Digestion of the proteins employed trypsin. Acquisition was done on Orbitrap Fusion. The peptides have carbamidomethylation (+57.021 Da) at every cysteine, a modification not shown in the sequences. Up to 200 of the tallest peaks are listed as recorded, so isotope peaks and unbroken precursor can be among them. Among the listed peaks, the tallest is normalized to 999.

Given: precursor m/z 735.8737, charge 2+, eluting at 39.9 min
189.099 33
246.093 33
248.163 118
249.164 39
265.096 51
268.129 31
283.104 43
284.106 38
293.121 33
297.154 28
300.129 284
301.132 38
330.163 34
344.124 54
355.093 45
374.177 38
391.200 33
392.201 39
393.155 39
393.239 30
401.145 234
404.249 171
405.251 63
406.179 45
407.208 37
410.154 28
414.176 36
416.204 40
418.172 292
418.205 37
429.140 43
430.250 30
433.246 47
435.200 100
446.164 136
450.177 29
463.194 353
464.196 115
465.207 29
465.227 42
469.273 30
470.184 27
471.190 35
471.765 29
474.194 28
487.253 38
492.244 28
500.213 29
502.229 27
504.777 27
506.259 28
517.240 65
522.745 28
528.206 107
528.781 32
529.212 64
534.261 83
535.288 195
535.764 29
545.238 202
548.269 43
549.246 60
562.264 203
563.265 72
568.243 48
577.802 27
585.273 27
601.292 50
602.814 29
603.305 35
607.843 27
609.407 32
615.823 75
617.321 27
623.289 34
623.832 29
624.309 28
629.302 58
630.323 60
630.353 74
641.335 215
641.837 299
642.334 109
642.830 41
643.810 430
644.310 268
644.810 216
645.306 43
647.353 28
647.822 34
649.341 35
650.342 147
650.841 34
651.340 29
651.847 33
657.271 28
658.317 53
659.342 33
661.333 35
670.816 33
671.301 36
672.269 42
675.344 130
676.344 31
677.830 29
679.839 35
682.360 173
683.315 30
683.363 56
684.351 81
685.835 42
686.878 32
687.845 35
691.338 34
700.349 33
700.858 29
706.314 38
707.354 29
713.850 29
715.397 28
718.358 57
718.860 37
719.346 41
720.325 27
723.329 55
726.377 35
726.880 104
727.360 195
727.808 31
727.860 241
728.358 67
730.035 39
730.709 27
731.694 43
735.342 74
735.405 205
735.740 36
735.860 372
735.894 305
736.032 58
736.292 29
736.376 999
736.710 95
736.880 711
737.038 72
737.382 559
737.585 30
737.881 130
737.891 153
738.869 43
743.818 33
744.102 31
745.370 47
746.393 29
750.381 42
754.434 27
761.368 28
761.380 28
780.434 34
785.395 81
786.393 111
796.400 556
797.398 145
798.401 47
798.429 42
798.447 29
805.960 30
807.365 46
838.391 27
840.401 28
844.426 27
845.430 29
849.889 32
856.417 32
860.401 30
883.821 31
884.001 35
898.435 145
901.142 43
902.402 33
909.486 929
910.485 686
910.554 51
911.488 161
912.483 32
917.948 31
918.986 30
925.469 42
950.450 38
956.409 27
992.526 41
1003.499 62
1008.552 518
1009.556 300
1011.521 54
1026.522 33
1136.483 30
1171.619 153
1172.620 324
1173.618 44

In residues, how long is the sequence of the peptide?
13 residues in total.

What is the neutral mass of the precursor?
It is 1469.733 Da, since (m/z − 1.00728) × 2 gives that value.

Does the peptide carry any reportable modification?
No, there is none to report.

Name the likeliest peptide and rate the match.
GNQYVLNFMGVTK
ID confidence: very high
Also possible: none close

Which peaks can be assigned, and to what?
248.16: y2
404.25: y4
535.29: y5
682.36: y6
796.40: y7
909.49: y8
1008.55: y9
504.78: y9++
1171.62: y10
650.34: y11++
707.35: y12++
300.13: b3
463.19: b4
562.26: b5
675.34: b6
577.80: y10-NH3++
641.34: y11-H2O++
641.84: y11-NH3++
283.10: b3-NH3
446.16: b4-NH3
545.24: b5-NH3
658.32: b6-NH3
435.20: a4
647.35: a6
727.36: precursor-NH3++
391.20: internal QYV
450.18: internal NFMG
249.16: y2 iso1
301.13: b3 iso1
405.25: y4 iso1
464.20: b4 iso1
563.27: b5 iso1
642.33: y11-NH3++ iso1
642.83: y11-NH3++ iso2
650.84: y11++ iso1
651.34: y11++ iso2
651.85: y11++ iso3
676.34: b6 iso1
683.36: y6 iso1
727.86: precursor-NH3++ iso1
728.36: precursor-NH3++ iso2
797.40: y7 iso1
798.40: y7 iso2
910.49: y8 iso1
911.49: y8 iso2
1009.56: y9 iso1

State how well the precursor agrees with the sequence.
The calculated value is m/z 735.8741, and the resulting error is -0.6 ppm.

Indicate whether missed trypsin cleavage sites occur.
The peptide contains none.

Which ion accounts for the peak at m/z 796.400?
m/z 796.400 is labelled y7, which refers to the last 7 residues (NFMGVTK), charge 1+.

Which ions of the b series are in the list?
b3, b4, b5 and b6.